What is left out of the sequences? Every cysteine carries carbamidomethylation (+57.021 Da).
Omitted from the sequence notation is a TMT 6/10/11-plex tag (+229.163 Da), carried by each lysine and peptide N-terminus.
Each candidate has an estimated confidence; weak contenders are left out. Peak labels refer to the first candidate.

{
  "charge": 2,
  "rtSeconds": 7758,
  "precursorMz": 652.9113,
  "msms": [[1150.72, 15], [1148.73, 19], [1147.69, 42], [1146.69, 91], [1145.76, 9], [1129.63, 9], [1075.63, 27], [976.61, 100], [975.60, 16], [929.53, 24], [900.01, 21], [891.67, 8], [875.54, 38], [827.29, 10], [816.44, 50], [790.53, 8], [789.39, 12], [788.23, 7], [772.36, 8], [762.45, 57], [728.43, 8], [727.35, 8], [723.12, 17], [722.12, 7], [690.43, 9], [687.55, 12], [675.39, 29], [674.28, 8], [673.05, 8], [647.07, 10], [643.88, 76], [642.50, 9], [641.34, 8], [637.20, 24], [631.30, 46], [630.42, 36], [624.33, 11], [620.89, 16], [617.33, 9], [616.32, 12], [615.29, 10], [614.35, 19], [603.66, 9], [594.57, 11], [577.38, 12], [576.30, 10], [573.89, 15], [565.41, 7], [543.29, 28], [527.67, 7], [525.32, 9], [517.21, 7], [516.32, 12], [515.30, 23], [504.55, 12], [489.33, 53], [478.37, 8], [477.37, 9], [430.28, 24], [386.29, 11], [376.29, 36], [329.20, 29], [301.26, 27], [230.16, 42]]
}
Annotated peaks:
- 376.29: y1 +K
- 489.33: y2 +L
- 675.39: y4 +GE
- 762.45: y5 +S
- 875.54: y6 +L
- 976.61: y7 +T
- 329.20: b1 +V
- 430.28: b2 +T
- 543.29: b3 +L
- 630.42: b4 +S
- 687.55: b5 +G
- 816.44: b6 +E
- 929.53: b7 +L
- 525.32: b3-H2O
- 301.26: a1
- 515.30: a3
- 643.88: p-H2O^2
Possible identities:
#1 VTLSGELK (near certain, 99%)
Mods: only the fixed ones
Molecular formula: C53[13C]8H107N11[15N]2O17
Monoisotopic mass: 1303.8117 Da
Mass error: -2.8 ppm
Intensity explained: 48%
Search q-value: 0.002
Termini: one end was not made by the enzyme
Residues the ladder does not order: none

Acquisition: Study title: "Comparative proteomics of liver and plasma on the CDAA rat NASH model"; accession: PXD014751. Biological source: Rattus norvegicus. Sample conditions: strain: Han Wistar (RjHan:WI); time: 12 weeks on diet; diet: CDAA and CSAA animals mixed in one TMT plex. Protein digestion was performed with trypsin. Instrument: Orbitrap Fusion Lumos; fragmentation: CID. The fragment scans are low resolution (about ±0.5 m/z).